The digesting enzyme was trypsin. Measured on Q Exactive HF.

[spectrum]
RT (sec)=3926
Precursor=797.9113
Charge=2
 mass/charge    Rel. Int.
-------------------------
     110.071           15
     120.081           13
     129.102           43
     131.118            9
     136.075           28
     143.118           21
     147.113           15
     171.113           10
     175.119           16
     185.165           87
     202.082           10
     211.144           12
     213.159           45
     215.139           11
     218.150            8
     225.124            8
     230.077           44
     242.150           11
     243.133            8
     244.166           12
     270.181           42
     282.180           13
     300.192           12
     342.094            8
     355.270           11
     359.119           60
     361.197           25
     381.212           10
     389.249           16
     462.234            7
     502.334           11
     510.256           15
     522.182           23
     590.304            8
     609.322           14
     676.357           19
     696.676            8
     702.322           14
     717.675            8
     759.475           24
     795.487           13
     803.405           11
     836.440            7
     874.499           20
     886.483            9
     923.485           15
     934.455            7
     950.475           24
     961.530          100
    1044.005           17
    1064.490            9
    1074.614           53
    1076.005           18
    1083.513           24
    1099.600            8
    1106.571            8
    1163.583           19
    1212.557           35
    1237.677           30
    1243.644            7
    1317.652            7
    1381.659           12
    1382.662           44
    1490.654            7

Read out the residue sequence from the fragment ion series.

Precursor neutral mass is 1593.808 Da (m/z 797.9113, charge state 2+).

Take water plus a proton (19.018) as the start and read the y series from the C-terminus:
y1 147.113: +128.095 = K
y2 218.150: +71.037 = A
y3 381.212: +163.062 = Y
y4 510.256: +129.044 = E
y5 609.322: +99.066 = V
y ion 923.485: +314.163 = a gap that could be K + W
y ion 1083.513: +160.028 = C(+57.02)
y ion 1212.557: +129.044 = E
y ion 1382.662: +170.105 = a gap that could be A + V, or G + L/I
Spacing between the final y ion and MH+: 212.15 = a gap that could be L/I + V

From the N-terminus, the b series, with one proton (1.007) as its origin:
b2 213.159: +212.152 = a gap that could be L/I + V
b3 270.181: +57.022 = G

Across the two ladders, b 270.181 to the complement of y 1212.557: 113.08 = L/I

Putting the steps together: [gap 212.152]GLEC(cam)[gap 314.163]VEYAK. This is not a full sequence. Any L could be I.

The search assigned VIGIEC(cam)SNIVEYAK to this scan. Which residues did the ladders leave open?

Gap 212.152 -> VI (212.152)
Gap 314.163 -> SNI (314.159)
Peptide mass: 1593.807 Da (calculated).

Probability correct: 99%
Identified fragments: 185.165 a2, 213.159 b2, 1382.662 y12, 129.102 y1-H2O, 270.181 b3, 1212.557 y10, 136.075 immonium Y, 1083.513 y9, 147.113 y1, 923.485 y8, 510.256 y4, 609.322 y5, 381.212 y3, 218.150 y2